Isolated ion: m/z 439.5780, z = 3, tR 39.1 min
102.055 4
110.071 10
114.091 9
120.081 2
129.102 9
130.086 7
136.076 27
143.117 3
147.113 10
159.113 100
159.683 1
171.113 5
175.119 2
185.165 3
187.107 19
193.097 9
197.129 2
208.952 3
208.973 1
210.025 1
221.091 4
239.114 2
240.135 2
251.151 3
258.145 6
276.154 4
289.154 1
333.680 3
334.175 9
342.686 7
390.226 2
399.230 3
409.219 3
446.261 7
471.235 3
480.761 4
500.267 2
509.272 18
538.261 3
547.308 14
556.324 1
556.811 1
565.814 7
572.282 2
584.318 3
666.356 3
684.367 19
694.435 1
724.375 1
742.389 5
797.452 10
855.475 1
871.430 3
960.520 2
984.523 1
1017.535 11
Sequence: SVIGYLHTGIEK
Match probability: 0.99
Other contenders: none in contention
Calculated monoisotopic mass: 1315.7136 Da
Precursor mass error: -1.1 ppm
Cleavages seen: 9 of 11
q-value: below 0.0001
Residues the ladder does not order: S1-V2, G9-I10
Peak assignments: {"102.055": "E immonium", "110.071": "H immonium", "129.102": "y1-H2O", "130.086": "y1-NH3", "136.076": "Y immonium", "143.117": "IG-CO internal", "147.113": "y1", "159.113": "a2", "171.113": "IG internal", "187.107": "b2", "193.097": "GY-CO internal", "221.091": "GY internal", "239.114": "HT internal", "251.151": "LH internal", "258.145": "y2-H2O", "276.154": "y2", "333.680": "y6-H2O(2+)", "334.175": "y6-NH3(2+)", "342.686": "y6(2+)", "390.226": "y7-H2O(2+)", "399.230": "y7(2+)", "409.219": "LHTG internal", "446.261": "y4", "471.235": "GYLH internal", "480.761": "y8(2+)", "500.267": "y9-H2O(2+)", "509.272": "y9(2+)", "547.308": "y5", "556.811": "y10-H2O(2+)", "565.814": "y10(2+)", "666.356": "y6-H2O", "684.367": "y6", "797.452": "y7", "960.520": "y8", "1017.535": "y9"}

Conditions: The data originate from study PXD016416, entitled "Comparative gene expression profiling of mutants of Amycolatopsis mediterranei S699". The material is from Amycolatopsis mediterranei S699. Sample conditions: material: cells. Protein cleavage by trypsin. Instrument: Q Exactive.